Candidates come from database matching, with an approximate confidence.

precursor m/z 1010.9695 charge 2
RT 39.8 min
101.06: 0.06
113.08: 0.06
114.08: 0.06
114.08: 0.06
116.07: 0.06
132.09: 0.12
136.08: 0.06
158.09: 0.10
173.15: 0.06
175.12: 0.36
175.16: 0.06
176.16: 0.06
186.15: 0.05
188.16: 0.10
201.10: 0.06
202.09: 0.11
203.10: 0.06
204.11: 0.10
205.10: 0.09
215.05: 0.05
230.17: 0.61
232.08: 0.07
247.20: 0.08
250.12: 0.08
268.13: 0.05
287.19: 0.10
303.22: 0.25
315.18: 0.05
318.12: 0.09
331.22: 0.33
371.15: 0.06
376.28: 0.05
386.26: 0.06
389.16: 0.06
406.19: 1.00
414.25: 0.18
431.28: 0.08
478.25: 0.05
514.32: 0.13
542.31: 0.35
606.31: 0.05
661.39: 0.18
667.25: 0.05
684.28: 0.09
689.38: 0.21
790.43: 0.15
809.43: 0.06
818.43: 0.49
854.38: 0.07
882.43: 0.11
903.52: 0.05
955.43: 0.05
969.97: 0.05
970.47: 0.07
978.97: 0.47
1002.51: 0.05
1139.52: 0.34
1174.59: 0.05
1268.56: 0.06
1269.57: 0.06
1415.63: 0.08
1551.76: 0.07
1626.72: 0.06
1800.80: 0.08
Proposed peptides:
#1 [+229.1629]-TM[+15.9949]QFEPSTAVYDAC[+57.0215]R, probability 99%
Chemical formula: C83[13C]4H134N21[15N]O29S2 | Theoretical neutral mass: 2019.9233 Da | Explained intensity: 69% | Cleavages seen: 10 of 14 | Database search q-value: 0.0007 | From protein: Talin-2 (Tln2, Q71LX4) | Protein positions: 18-32
Annotation: y3 406.19, whole tag 230.17, b5-CH4SO 818.43, precursor-CH4SO 2+ 978.97, y1 175.12, b3-CH4SO 542.31, y10 1139.52, b1 331.22, a1 303.22, b4-CH4SO 689.38, b2-CH4SO 414.25, b5 882.43, y1-NH3 158.09, y5 684.28, y2-NH3 318.12, y12 1415.63, y7 854.38, b12-CH4SO 1551.76, y11 M+1 1269.57, y11 1268.56, Y immonium 136.08, y14-CH4SO 1626.72, y3-NH3 389.16, y8 955.43, b3 606.31, y5-NH3 667.25, b9-CH4SO 1174.59, b7-CH4SO 1002.51, b2 478.25

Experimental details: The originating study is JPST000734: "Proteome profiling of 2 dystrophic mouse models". The sample was prepared from Mus musculus. Proteins were proteolysed with trypsin. Mass spectrometer Q Exactive, fragmentation HCD.